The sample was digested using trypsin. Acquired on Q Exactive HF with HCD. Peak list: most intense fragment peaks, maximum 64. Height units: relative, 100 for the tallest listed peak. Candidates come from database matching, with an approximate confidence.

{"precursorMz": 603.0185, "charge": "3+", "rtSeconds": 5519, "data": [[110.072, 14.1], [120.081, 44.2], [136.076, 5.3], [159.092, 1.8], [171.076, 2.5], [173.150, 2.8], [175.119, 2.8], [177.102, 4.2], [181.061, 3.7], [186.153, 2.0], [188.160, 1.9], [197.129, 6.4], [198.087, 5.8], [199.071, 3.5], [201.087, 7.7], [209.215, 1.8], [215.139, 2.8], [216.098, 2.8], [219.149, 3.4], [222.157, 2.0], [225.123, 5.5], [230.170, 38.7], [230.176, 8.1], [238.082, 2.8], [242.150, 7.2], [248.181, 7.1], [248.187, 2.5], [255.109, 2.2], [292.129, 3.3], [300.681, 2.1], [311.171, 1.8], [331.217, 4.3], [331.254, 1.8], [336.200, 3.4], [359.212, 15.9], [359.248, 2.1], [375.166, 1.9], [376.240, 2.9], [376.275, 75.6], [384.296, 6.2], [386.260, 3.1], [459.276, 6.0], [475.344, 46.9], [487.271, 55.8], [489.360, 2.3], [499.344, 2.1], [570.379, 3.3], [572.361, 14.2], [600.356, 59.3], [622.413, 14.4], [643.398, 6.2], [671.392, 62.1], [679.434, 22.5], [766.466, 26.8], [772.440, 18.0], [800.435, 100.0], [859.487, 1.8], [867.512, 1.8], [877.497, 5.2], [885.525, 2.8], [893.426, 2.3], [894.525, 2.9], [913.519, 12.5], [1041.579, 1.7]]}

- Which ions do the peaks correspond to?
  y1 +K(tmt) (376.28), y2 +V (475.34), y3 +F (622.41), y4 +G (679.43), y5 +S (766.47), y6 +Q (894.53), b1 +(tmt)-E (359.21), b2 +Q (487.27), b3 +L (600.36), b4 +A (671.39), b5 +E (800.44), b6 +L (913.52), b7 +Q (1041.58), y1-17 (359.25), y6-17 (877.50), a1 (331.22), a2 (459.28), a3 (572.36), a4 (643.40), a5 (772.44), a6 (885.53), internal QS-18 (198.09), internal AE (201.09), internal QS (216.10), internal QL (242.15), internal SGF (292.13), imm(F) (120.08), intact tag (230.17)

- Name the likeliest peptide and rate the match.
  (tmt)-EQLAELQSGFVK(tmt) [near certain, 99%]